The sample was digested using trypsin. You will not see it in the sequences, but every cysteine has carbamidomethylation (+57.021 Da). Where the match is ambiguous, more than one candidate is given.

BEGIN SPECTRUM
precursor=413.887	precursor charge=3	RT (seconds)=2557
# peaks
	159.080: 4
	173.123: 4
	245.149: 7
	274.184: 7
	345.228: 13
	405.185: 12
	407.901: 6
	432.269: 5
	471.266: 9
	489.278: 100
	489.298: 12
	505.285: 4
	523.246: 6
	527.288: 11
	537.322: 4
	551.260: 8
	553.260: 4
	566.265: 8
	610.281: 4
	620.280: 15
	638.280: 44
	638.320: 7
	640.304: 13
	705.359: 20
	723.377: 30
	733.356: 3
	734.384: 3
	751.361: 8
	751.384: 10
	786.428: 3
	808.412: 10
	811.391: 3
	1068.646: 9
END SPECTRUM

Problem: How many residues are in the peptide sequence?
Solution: Length: 12 residues.

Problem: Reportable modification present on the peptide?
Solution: No modification to report.

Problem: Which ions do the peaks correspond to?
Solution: 274.184 [y2]; 345.228 [y3]; 471.266 [y5-18]; 489.278 [y5]; 527.288 [y10^2]; 551.260 [b5]; 620.280 [b6-18]; 638.280 [b6]; 723.377 [a7]; 733.356 [b7-18]; 751.384 [b7]

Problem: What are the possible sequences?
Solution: DALHNSIGSAVR [confident, 99%]

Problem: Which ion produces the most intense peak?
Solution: Identity of m/z 489.278: y5 - the last 5 residues (GSAVR), charge 1+.